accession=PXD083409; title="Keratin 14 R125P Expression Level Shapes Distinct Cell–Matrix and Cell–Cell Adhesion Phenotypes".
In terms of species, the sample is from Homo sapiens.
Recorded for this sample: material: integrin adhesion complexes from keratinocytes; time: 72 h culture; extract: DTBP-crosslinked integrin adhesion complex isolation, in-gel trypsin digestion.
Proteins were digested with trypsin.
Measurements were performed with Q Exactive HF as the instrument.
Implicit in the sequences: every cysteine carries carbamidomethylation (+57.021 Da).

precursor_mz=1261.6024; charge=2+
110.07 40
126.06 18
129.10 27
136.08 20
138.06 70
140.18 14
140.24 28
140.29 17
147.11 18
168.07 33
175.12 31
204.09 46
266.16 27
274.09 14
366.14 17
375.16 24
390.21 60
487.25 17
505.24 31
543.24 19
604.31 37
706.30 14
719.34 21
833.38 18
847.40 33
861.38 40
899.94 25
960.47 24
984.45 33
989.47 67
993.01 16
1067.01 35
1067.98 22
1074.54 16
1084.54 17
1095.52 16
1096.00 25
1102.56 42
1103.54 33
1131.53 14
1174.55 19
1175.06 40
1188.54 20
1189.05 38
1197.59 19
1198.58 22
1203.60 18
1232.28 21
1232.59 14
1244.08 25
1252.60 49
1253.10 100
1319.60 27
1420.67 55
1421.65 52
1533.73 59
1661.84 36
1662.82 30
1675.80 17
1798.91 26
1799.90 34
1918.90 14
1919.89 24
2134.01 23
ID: SSAEYSVHKITSTFHQDVDGWK [99%]
Matched intensity: 64%; Backbone bonds with an ion: 18 of 21; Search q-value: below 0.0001; Protein: Laminin subunit gamma-2 (LAMC2, Q13753); Residues: 198-219; Species: Homo sapiens; Residues whose order the peaks leave open: A3-E4, S6-V7
Peaks accounted for: 147.11 y1, 390.21 y3, 505.24 y4, 604.31 y5, 719.34 y6, 847.40 y7, 984.45 y8, 1131.53 y9, 1232.59 y10, 1319.60 y11, 1420.67 y12, 1533.73 y13, 1661.84 y14, 1798.91 y15, 899.94 y15^2+, 993.01 y17^2+, 1074.54 y18^2+, 1174.55 y20^2+, 375.16 b4, 861.38 b8, 989.47 b9, 1102.56 b10, 1203.60 b11, 1675.80 b15, 1918.90 b17, 1067.01 b19^2+, 1095.52 b20^2+, 1188.54 b21^2+, 129.10 y1-18, 706.30 b7-18, 1084.54 b10-18, 833.38 a8, 1252.60 prec-18^2+, 1253.10 prec-17^2+, 266.16 int HK, 110.07 immonium H, 136.08 immonium Y, 1189.05 b21^2+ 13C, 1919.89 b17 13C